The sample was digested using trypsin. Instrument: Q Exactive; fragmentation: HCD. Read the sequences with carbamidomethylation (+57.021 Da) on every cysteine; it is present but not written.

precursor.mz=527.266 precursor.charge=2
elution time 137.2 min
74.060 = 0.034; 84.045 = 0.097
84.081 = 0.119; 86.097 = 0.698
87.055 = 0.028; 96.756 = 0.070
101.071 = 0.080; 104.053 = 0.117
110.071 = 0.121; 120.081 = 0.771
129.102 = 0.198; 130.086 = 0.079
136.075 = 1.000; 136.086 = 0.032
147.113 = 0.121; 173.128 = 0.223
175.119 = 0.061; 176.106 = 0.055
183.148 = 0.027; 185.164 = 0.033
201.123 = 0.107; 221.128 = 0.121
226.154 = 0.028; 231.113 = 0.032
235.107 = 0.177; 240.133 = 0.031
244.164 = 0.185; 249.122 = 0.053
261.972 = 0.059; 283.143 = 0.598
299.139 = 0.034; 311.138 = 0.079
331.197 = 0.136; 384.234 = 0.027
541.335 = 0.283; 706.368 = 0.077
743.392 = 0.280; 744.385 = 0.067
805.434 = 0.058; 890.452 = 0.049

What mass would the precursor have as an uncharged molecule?
From (m/z − 1.00728) × 2 we get 1052.517 Da.

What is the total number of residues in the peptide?
9 residues.

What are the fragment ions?
147.113 y1 +K, 244.164 y2 +P, 331.197 y3 +S, 541.335 y5 +PI, 743.392 y7 +SD, 890.452 y8 +F, 311.138 b2 +YF, 129.102 y1-H2O, 130.086 y1-NH3, 226.154 y2-H2O, 283.143 a2, 173.128 int IS-CO, 201.123 int IS, 235.107 int FS, 84.081 K-NH3 immonium, 86.097 L/I immonium, 120.081 F immonium, 136.075 Y immonium

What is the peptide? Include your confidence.
YFSDPISPK
Probability correct: 99%